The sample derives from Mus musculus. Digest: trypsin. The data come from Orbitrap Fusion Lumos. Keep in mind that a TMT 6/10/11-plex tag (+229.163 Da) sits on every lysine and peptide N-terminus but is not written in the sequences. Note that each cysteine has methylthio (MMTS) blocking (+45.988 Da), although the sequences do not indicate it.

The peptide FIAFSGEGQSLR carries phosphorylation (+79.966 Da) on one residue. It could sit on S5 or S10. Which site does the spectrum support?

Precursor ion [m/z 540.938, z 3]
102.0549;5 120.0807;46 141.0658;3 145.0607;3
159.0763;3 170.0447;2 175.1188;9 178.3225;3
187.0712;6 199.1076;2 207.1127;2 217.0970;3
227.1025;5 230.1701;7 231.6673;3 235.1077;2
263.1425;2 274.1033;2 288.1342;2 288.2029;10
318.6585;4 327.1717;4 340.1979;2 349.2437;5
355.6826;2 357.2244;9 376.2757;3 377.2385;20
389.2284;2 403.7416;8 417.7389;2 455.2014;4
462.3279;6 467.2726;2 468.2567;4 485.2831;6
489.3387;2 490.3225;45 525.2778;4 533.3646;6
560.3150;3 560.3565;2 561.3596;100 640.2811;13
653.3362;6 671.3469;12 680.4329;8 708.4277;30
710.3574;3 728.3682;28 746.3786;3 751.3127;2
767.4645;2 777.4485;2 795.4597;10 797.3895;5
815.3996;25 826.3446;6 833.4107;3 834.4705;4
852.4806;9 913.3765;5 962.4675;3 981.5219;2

Ion evidence (y5 at 640.2811, b5 at 795.4597 and b6 at 852.4806) fits S10, not S5. The modified site is S10, giving FIAFSGEGQS[Phospho]LR.

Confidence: 0.99
Matched peaks:
561.36	b3
120.08	immonium F
490.32	b2
708.43	b4
728.37	y7-H3PO4
815.40	y8-H3PO4
377.24	b1
640.28	y5
671.35	y6-H3PO4
795.46	b5
288.20	y2
852.48	b6
175.12	y1
357.22	y3-H3PO4
680.43	a4
230.17	intact tag
826.34	y7
485.28	y4-H3PO4
187.07	int(GE)
533.36	a3
462.33	a2
102.05	immonium E
349.24	a1
913.38	y8
455.20	y3
834.47	b6-H2O
217.10	int(FS-H2O)
145.06	int(SG)
159.08	int(GE-CO)
962.47	y9-H3PO4
751.31	y6-H2O
767.46	a5
274.10	int(SGE)
777.45	b5-H2O
235.11	int(FS)
207.11	int(FS-CO)
981.52	b7